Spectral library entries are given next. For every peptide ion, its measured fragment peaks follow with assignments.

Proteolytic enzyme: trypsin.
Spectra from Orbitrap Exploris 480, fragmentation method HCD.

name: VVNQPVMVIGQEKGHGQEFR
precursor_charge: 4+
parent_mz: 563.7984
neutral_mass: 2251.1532
ions:
  - [101.071, 0.09, "Q immonium"]
  - [104.053, 0.15, "M immonium"]
  - [120.082, 0.12, "F immonium"]
  - [129.103, 0.22]
  - [132.077, 0.36]
  - [136.076, 0.19]
  - [143.119, 0.13]
  - [169.135, 0.25, "PV-CO internal"]
  - [171.150, 0.80, "a2+"]
  - [175.119, 0.14, "y1+"]
  - [185.167, 0.10]
  - [197.129, 0.34, "PV internal"]
  - [199.145, 0.28, "b2+"]
  - [209.056, 0.09]
  - [215.141, 0.40]
  - [222.656, 0.23]
  - [226.083, 0.20]
  - [228.135, 0.19]
  - [243.109, 0.33, "NQ internal"]
  - [243.135, 0.16]
  - [322.188, 0.15, "y2+"]
  - [328.171, 0.14, "PVM internal"]
  - [427.236, 0.15, "PVMV internal"]
  - [441.245, 0.14, "b4+"]
  - [441.745, 0.19]
  - [473.284, 0.14]
  - [486.788, 0.09]
  - [558.629, 1.00, "b16+++"]
  - [586.363, 0.11]
  - [599.785, 0.10, "y10-NH3++"]
  - [604.644, 0.29, "y16+++"]
  - [612.338, 0.09]
  - [625.344, 0.25]
  - [636.307, 0.16, "y5+"]
  - [636.811, 0.76, "y11++"]
  - [641.323, 0.14]
  - [641.659, 0.23]
  - [642.804, 0.19]
  - [644.338, 0.18, "b18+++"]
  - [660.855, 0.43]
  - [673.668, 0.09]
  - [692.340, 0.12]
  - [693.356, 0.69, "y12++"]
  - [701.400, 0.34]
  - [714.204, 0.23]
  - [716.369, 0.11]
  - [725.380, 0.75]
  - [742.891, 0.34, "y13++"]
  - [743.389, 0.37, "y13++ isotope"]
  - [772.438, 0.57]
  - [773.391, 0.13]
  - [785.244, 0.36]
  - [786.237, 0.14]
  - [800.422, 0.11, "b15-NH3++"]
  - [808.409, 0.82, "y14++"]
  - [830.393, 0.23, "y7+"]
  - [857.932, 0.18, "y15++"]
  - [884.301, 0.12]
  - [900.492, 0.33]
  - [906.471, 0.90, "y16++"]
  - [915.453, 0.10]
  - [958.481, 0.09, "y8+"]
  - [1272.597, 0.12, "y11+"]
  - [1273.621, 0.10]
Conf.: near certain

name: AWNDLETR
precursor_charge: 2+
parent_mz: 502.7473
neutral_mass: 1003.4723
ions:
  - [101.072, 0.01]
  - [102.056, 0.01, "E immonium"]
  - [104.054, 0.01]
  - [110.072, 0.03]
  - [120.082, 0.05]
  - [129.067, 0.01]
  - [129.103, 0.11]
  - [130.067, 0.05]
  - [132.082, 0.16]
  - [136.077, 0.05]
  - [136.611, 0.01]
  - [147.114, 0.03]
  - [157.134, 0.01]
  - [159.093, 0.09, "W immonium"]
  - [170.061, 0.03]
  - [175.120, 0.06, "y1+"]
  - [187.088, 0.30]
  - [187.108, 0.02]
  - [193.099, 0.04]
  - [199.109, 0.02]
  - [213.086, 0.05]
  - [221.094, 0.02]
  - [230.082, 0.02]
  - [230.130, 0.31, "a2+"]
  - [248.162, 0.02]
  - [251.152, 0.01]
  - [258.125, 0.25, "b2+"]
  - [276.168, 0.15, "y2+"]
  - [284.104, 0.02]
  - [288.206, 0.01]
  - [292.132, 0.02]
  - [301.133, 0.03, "WN internal"]
  - [312.157, 0.03]
  - [372.171, 0.01, "b3+"]
  - [385.261, 0.01]
  - [400.198, 0.02]
  - [405.212, 0.09, "y3+"]
  - [450.202, 0.04]
  - [458.716, 0.06, "y7-NH3++"]
  - [467.224, 0.02, "y7++"]
  - [472.210, 0.01, "NDLE internal"]
  - [487.201, 0.01, "b4+"]
  - [493.255, 0.01]
  - [493.752, 0.02]
  - [494.247, 0.02]
  - [513.354, 0.04]
  - [518.298, 0.23, "y4+"]
  - [579.285, 0.03]
  - [588.330, 0.01]
  - [633.324, 0.25, "y5+"]
  - [642.400, 0.03]
  - [692.367, 0.02]
  - [710.332, 0.02]
  - [713.438, 0.02]
  - [729.371, 0.02]
  - [730.342, 0.14, "y6-NH3+"]
  - [747.368, 1.00, "y6+"]
  - [758.346, 0.02]
  - [784.483, 0.05]
  - [791.437, 0.02]
  - [858.414, 0.02]
  - [906.466, 0.03]
  - [916.431, 0.02, "y7-NH3+"]
  - [933.454, 0.02, "y7+"]
Conf.: near certain

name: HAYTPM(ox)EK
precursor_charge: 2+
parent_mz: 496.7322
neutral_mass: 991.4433
ions:
  - [110.072, 0.91, "H immonium"]
  - [116.594, 0.08]
  - [129.103, 0.65, "y1-H2O+"]
  - [130.088, 0.13, "y1-NH3+"]
  - [147.114, 0.38, "y1+"]
  - [157.110, 0.10]
  - [174.479, 0.09]
  - [175.121, 0.40]
  - [181.110, 0.27, "a2+"]
  - [209.105, 0.53, "b2+"]
  - [226.157, 0.15]
  - [276.157, 0.12, "y2+"]
  - [290.147, 0.19]
  - [294.058, 0.11]
  - [315.205, 0.32]
  - [322.188, 0.15]
  - [326.197, 0.31]
  - [337.189, 0.19]
  - [354.159, 0.11, "b3-H2O+"]
  - [355.717, 0.09]
  - [359.153, 0.11, "b6++"]
  - [361.208, 0.11]
  - [370.215, 0.09]
  - [374.139, 0.10, "PM(ox)E internal"]
  - [374.725, 0.27]
  - [375.225, 0.28]
  - [385.239, 0.08]
  - [396.227, 0.21]
  - [397.224, 0.10]
  - [409.234, 0.13]
  - [409.727, 0.15]
  - [418.745, 0.11]
  - [434.244, 0.11]
  - [456.248, 0.28, "y4-CH4SO+"]
  - [457.425, 0.10]
  - [464.732, 0.77, "parent-CH4SO++"]
  - [466.251, 0.12]
  - [466.745, 0.21]
  - [467.255, 0.12]
  - [473.219, 0.24, "b4+"]
  - [475.747, 0.18]
  - [478.745, 0.12]
  - [479.242, 0.28]
  - [479.736, 0.19]
  - [487.260, 0.73]
  - [487.761, 0.80]
  - [488.247, 1.00]
  - [520.244, 0.36, "y4+"]
  - [521.240, 0.09]
  - [554.333, 0.63]
  - [566.291, 0.08]
  - [567.296, 0.11]
  - [635.309, 0.14]
  - [651.387, 0.76]
  - [664.341, 0.09]
  - [694.410, 0.09]
  - [720.377, 0.22]
  - [721.408, 0.14]
  - [738.419, 0.21]
  - [748.433, 0.18]
  - [749.440, 0.23]
  - [784.360, 0.28, "y6+"]
  - [791.403, 0.23, "y7-CH4SO+"]
  - [855.397, 0.28, "y7+"]
Conf.: near certain

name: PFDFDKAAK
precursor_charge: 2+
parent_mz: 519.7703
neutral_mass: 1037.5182
ions:
  - [110.072, 0.10]
  - [115.087, 0.07, "AA-CO internal"]
  - [120.081, 0.34, "F immonium"]
  - [129.103, 0.51, "y1-H2O+"]
  - [130.087, 0.13, "y1-NH3+"]
  - [136.076, 0.11]
  - [143.082, 0.08, "AA internal"]
  - [143.119, 0.09]
  - [147.114, 0.28, "y1+"]
  - [157.134, 0.08]
  - [158.093, 0.06]
  - [159.078, 0.16]
  - [169.098, 0.07]
  - [171.114, 0.19]
  - [175.120, 0.19]
  - [217.135, 0.91, "a2+"]
  - [218.151, 0.09, "y2+"]
  - [244.128, 0.11, "DK internal"]
  - [245.129, 0.25, "b2+"]
  - [263.105, 0.09, "FD internal"]
  - [272.173, 0.11]
  - [285.158, 0.06]
  - [289.187, 0.14, "y3+"]
  - [360.158, 0.25, "b3+"]
  - [386.212, 0.08]
  - [406.205, 0.06]
  - [417.285, 0.22, "y4+"]
  - [451.267, 0.12]
  - [462.237, 0.07, "y8-H2O++"]
  - [469.198, 0.21]
  - [471.241, 0.12, "y8++"]
  - [487.266, 0.22]
  - [508.290, 0.07]
  - [509.292, 0.08]
  - [510.757, 0.09, "parent-H2O++"]
  - [532.313, 0.08, "y5+"]
  - [559.255, 0.06]
  - [577.267, 0.14]
  - [622.258, 0.12, "b5+"]
  - [624.322, 0.13]
  - [629.980, 0.06]
  - [636.335, 0.07]
  - [648.303, 0.14]
  - [654.273, 0.08]
  - [679.384, 0.32, "y6+"]
  - [680.374, 0.07]
  - [691.356, 0.07]
  - [724.330, 0.13]
  - [750.354, 0.09, "b6+"]
  - [753.366, 0.07]
  - [769.300, 0.18]
  - [776.393, 0.10, "y7-H2O+"]
  - [794.409, 1.00, "y7+"]
  - [795.402, 0.38]
  - [803.369, 0.06, "b7-H2O+"]
  - [821.394, 0.08, "b7+"]
  - [825.444, 0.13]
  - [840.334, 0.21]
  - [867.421, 0.13]
  - [892.431, 0.09, "b8+"]
  - [907.410, 0.09]
  - [923.450, 0.07]
  - [924.435, 0.34]
  - [941.478, 0.94, "y8+"]
Conf.: near certain

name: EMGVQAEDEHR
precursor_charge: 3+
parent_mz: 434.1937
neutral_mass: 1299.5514
ions:
  - [101.072, 0.26, "Q immonium"]
  - [102.055, 0.26, "a1+"]
  - [104.054, 0.10, "M immonium"]
  - [110.072, 0.16, "H immonium"]
  - [117.103, 0.04]
  - [120.082, 0.05]
  - [129.103, 1.00, "GV-CO internal"]
  - [129.115, 0.06, "R immonium"]
  - [141.103, 0.10]
  - [147.114, 0.10]
  - [155.083, 0.12]
  - [157.098, 0.22, "GV internal"]
  - [167.082, 0.81]
  - [169.098, 0.11]
  - [172.111, 0.05, "QA-CO internal"]
  - [173.093, 0.09, "AE-CO internal"]
  - [175.074, 0.08]
  - [175.120, 0.29, "y1+"]
  - [185.093, 0.34]
  - [195.079, 0.05]
  - [200.105, 0.07, "QA internal"]
  - [201.088, 0.07, "AE internal"]
  - [212.111, 0.06, "y3-H2O++"]
  - [215.086, 0.13]
  - [221.115, 0.06, "y3++"]
  - [233.097, 0.26, "a2+"]
  - [233.126, 0.05]
  - [243.082, 0.19, "b2-H2O+"]
  - [249.165, 0.10]
  - [272.177, 0.05]
  - [278.629, 0.10, "y4++"]
  - [285.158, 0.17, "GVQ internal"]
  - [312.133, 0.05]
  - [312.179, 0.31, "y2+"]
  - [333.210, 0.49]
  - [334.145, 0.09, "y5-H2O++"]
  - [343.150, 0.06, "y5++"]
  - [371.178, 0.18]
  - [376.729, 0.07]
  - [378.670, 0.19, "y6++"]
  - [399.171, 0.06, "b4-H2O+"]
  - [406.185, 0.06]
  - [425.181, 0.11]
  - [425.235, 0.16]
  - [426.164, 0.06]
  - [441.222, 0.24, "y3+"]
  - [442.699, 0.11, "y7++"]
  - [492.236, 0.07, "y8++"]
  - [497.324, 0.47]
  - [512.229, 0.05, "y9-NH3++"]
  - [520.745, 0.06, "y9++"]
  - [556.252, 0.48, "y4+"]
  - [568.362, 0.12]
  - [582.242, 0.04]
  - [606.370, 0.05]
  - [652.299, 0.06]
  - [665.411, 0.23]
  - [667.284, 0.09, "y5-H2O+"]
  - [685.296, 0.45, "y5+"]
  - [756.332, 0.63, "y6+"]
  - [769.445, 0.04]
  - [866.393, 0.05, "y7-H2O+"]
  - [867.363, 0.20, "y7-NH3+"]
  - [884.385, 0.20, "y7+"]
Conf.: near certain

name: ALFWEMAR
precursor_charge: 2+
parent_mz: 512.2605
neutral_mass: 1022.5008
ions:
  - [115.239, 0.13]
  - [120.081, 0.57, "F immonium"]
  - [157.134, 0.67, "a2+"]
  - [166.559, 0.14]
  - [175.121, 0.11, "y1+"]
  - [185.130, 0.25, "b2+"]
  - [217.069, 0.12]
  - [228.935, 0.13]
  - [306.165, 0.12]
  - [377.200, 0.29, "y3+"]
  - [506.239, 0.58, "y4+"]
  - [618.253, 0.12]
  - [692.321, 1.00, "y5+"]
  - [693.333, 0.22]
  - [839.395, 0.92, "y6+"]
Conf.: near certain